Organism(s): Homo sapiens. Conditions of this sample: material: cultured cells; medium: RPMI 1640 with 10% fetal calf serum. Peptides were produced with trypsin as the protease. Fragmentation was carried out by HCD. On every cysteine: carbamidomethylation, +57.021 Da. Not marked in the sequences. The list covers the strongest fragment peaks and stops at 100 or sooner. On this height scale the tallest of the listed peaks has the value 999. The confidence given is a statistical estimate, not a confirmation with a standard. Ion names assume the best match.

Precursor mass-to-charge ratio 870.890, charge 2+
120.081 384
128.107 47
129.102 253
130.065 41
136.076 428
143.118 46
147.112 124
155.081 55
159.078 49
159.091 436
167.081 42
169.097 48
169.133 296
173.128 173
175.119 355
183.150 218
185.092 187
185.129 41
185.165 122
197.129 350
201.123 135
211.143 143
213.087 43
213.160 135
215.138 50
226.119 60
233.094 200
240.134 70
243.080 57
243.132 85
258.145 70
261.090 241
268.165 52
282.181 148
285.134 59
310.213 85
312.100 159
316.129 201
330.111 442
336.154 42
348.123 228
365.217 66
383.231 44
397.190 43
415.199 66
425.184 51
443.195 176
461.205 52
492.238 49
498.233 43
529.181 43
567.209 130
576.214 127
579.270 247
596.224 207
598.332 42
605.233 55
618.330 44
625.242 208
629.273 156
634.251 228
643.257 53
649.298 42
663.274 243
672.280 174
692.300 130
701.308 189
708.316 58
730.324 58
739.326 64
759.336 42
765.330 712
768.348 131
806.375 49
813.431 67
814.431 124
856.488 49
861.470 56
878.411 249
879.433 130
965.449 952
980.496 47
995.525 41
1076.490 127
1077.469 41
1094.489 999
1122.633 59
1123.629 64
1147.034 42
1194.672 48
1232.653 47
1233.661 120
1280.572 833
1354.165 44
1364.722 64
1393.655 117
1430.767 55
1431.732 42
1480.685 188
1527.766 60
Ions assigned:
* 175.119 = y1
* 492.238 = y3
* 579.270 = y4
* 708.316 = y5
* 765.330 = y6
* 878.411 = y7
* 965.449 = y8
* 1094.489 = y9
* 1280.572 = y10
* 1393.655 = y11
* 1480.685 = y12
* 806.375 = y13++
* 261.090 = b2
* 348.123 = b3
* 461.205 = b4
* 1076.490 = y9-H2O
* 1077.469 = y9-NH3
* 243.080 = b2-H2O
* 330.111 = b3-H2O
* 443.195 = b4-H2O
* 629.273 = b5-H2O
* 233.094 = a2
* 173.128 = int. SL-CO
* 201.123 = int. SL
* 240.134 = int. SLG-H2O
* 258.145 = int. SLG
* 316.129 = int. WE
* 159.091 = imm(W)
ID: EMSLWESLGESWMR (99%)
Modifications: none
Theoretical neutral mass: 1739.7647 Da
Source protein: Epidermal growth factor receptor kinase substrate 8-like protein 2 (EPS8L2, Q9H6S3)
Organism: Homo sapiens
Observed mass: 1739.765 Da
Order not fixed by the main ion series: W12-M13